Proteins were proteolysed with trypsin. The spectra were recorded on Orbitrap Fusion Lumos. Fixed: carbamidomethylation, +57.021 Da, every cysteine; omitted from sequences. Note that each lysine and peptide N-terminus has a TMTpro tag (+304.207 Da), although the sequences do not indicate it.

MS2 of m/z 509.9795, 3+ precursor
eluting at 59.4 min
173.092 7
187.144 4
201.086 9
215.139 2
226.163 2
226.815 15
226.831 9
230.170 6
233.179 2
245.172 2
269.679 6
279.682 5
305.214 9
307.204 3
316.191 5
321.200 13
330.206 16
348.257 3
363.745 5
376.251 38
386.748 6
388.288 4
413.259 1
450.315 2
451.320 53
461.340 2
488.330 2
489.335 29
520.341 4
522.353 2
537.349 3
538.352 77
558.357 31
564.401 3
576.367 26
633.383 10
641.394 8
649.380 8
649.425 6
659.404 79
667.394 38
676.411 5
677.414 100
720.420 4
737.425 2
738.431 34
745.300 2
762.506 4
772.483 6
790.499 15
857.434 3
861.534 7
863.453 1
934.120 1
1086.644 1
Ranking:
1) AISTIAESK: high, 99%
Modified residues: only the fixed ones
Chemical formula: C55[13C]14H120N12[15N]4O21
Share of listed intensity explained: 81%
Bond coverage: 8 of 8
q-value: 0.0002
Residues the ladder does not order: none
Identified fragments: y1 = 451.320, y1^2 = 226.163, y2 = 538.352, y2^2 = 269.679, y3 = 667.394, y4 = 738.431, b1 = 376.251, b2 = 489.335, b3 = 576.367, b4 = 677.414, b5 = 790.499, b6 = 861.534, y2-H2O = 520.341, y3-H2O = 649.380, y4-H2O = 720.420, b3-H2O = 558.357, b4-H2O = 659.404, b5-H2O = 772.483, a1 = 348.257, a2 = 461.340, a5 = 762.506, int. AE-CO = 173.092, int. TI-CO = 187.144, int. AE = 201.086, int. TI = 215.139, cleaved tag = 305.214